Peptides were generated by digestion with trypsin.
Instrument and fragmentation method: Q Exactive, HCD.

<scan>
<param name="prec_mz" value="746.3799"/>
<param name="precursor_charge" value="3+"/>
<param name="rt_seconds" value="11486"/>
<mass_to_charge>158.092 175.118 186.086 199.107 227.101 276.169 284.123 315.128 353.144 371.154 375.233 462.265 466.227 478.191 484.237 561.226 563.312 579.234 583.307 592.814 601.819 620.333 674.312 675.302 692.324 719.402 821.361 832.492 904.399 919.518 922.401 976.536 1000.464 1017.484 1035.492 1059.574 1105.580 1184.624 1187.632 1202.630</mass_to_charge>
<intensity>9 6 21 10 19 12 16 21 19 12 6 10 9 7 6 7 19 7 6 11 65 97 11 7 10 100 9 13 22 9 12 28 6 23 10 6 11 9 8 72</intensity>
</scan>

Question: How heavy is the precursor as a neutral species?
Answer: 2236.118 Da, obtained as 3 × (m/z − 1.00728).

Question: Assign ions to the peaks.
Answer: 175.12 (y1 +R), 375.23 (y3 +SL), 462.27 (y4 +S), 563.31 (y5 +T), 620.33 (y6 +G), 719.40 (y7 +V), 832.49 (y8 +I), 919.52 (y9 +S), 976.54 (y10 +G), 1105.58 (y11 +E), 1202.63 (y12 +P), 601.82 (y12^2), 186.09 (b2 +NA), 315.13 (b3 +E), 478.19 (b4 +Y), 579.23 (b5 +T), 692.32 (b6 +L), 821.36 (b7 +E), 1035.49 (b9 +TL), 1184.62 (y12-H2O), 592.81 (y12-H2O^2), 561.23 (b5-H2O), 674.31 (b6-H2O), 904.40 (b8-H2O), 1017.48 (b9-H2O), 158.09 (a2), 199.11 (internal PE-CO), 227.10 (internal PE), 284.12 (internal PEG), 371.15 (internal PEGS), 484.24 (internal PEGSI), 583.31 (internal PEGSIV)

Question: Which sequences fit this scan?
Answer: NAEYTLETLPEGSIVGTSSLR (99%)

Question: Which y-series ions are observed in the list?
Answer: y1, y3, y4, y5, y6, y7, y8, y9, y10, y11 and y12.

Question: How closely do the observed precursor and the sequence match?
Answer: The calculated value is m/z 746.3814, and the resulting error is -2.0 ppm.